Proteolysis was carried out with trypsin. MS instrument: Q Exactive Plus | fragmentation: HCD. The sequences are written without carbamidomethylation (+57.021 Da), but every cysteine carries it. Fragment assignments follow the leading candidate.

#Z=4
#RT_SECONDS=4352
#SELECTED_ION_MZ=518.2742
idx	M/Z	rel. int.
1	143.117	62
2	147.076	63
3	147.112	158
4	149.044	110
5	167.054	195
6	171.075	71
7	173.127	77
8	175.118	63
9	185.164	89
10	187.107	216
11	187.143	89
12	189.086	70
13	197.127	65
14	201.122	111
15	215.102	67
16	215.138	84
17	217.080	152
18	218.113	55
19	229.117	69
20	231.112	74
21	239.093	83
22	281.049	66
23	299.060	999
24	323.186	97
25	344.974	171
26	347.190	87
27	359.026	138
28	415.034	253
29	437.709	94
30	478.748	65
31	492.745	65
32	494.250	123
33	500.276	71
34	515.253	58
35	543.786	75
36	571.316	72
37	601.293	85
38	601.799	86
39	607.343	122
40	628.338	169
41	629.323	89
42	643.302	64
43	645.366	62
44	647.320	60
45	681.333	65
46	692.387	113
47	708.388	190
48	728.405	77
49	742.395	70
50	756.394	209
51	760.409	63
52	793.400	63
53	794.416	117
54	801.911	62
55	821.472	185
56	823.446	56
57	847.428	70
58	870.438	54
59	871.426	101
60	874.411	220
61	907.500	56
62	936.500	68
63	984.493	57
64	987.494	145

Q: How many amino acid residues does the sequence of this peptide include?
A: Residues: 18.

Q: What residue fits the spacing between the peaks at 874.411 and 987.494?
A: Gap: 113.083 | Match: leucine or isoleucine (L/I) | Residue mass: 113.084

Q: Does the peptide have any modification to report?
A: Yes - deamidation on N11.

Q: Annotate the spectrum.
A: y2 at 147.08, y3 at 218.11, y8 at 874.41, y8++ at 437.71, y9 at 987.49, y9++ at 494.25, y10++ at 543.79, y11++ at 601.29, b2 at 215.14, b4 at 500.28, b5 at 628.34, b6 at 756.39, b2-H2O at 197.13, a2 at 187.14, internal TREQ at 515.25, y11++ isotope at 601.80

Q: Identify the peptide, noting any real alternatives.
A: LTREQQLDVLN[Deamidated]RTFHAGA
Assignment confidence: probable, 95%

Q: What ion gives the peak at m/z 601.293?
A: The m/z 601.293 peak is y11++, meaning the last 11 residues (DVLNRTFHAGA), charge 2+.

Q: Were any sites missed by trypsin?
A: n = 2; after R3 and R12.

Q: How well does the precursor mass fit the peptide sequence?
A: We calculate m/z 518.2736, so the error is +1.1 ppm.